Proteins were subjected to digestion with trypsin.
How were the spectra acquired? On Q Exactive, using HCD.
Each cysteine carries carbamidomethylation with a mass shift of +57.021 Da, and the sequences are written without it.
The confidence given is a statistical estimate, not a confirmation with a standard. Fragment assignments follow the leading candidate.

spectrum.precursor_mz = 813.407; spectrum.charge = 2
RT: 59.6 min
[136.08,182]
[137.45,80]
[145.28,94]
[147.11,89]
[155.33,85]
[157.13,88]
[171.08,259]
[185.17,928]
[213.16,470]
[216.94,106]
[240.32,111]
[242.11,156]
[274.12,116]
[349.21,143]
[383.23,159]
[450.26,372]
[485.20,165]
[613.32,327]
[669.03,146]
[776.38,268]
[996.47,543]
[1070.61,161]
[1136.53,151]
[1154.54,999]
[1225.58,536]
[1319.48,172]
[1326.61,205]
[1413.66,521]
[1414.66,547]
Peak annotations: 147.11 y1; 349.21 y3; 450.26 y4; 613.32 y5; 776.38 y6; 996.47 y8; 1154.54 y10; 1225.58 y11; 1326.61 y12; 1413.66 y13; 213.16 b2; 1136.53 y10-H2O; 383.23 b4-H2O; 185.17 a2; 485.20 int. TGYY; 136.08 imm(Y); 1414.66 y13 iso1
ID: LVSTAGTGYYYTTTK
Assignment confidence: almost certain
PTMs: none | Theoretical neutral mass: 1624.7985 Da | Cleavages seen: 10 of 14 | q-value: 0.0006 | Precursor neutral mass: 1624.799 Da | Order not fixed by the main ion series: L1-V2, G6-T7, G8-Y9